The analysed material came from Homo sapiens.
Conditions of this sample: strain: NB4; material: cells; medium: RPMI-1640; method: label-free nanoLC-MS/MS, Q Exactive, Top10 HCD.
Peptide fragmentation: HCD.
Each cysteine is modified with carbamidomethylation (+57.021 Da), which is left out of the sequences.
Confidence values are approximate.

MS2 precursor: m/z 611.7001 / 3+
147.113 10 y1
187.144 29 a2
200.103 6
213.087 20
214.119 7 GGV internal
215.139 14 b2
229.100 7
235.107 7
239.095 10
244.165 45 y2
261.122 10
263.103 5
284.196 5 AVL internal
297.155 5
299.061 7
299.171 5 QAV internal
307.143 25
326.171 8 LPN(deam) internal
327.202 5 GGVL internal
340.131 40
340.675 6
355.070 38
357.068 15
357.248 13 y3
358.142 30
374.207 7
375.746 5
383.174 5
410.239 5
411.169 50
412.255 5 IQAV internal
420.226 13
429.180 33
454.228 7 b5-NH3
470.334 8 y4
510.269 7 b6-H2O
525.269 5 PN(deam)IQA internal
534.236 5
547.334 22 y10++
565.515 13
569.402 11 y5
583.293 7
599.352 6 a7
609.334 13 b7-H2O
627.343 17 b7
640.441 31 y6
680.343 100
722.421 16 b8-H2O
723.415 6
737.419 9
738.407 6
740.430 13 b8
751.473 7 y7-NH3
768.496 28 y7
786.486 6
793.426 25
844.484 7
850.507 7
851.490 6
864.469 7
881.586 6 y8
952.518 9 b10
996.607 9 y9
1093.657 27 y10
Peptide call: TIAQGGVLPN(deam)IQAVLLPK (confidence 99%)
Chemical formula: C84H145N21O24; Calculated monoisotopic mass: 1832.0771 Da; Precursor error: +0.7 ppm; Matched intensity: 41%; Residues whose order the peaks leave open: T1-I2, A3-V7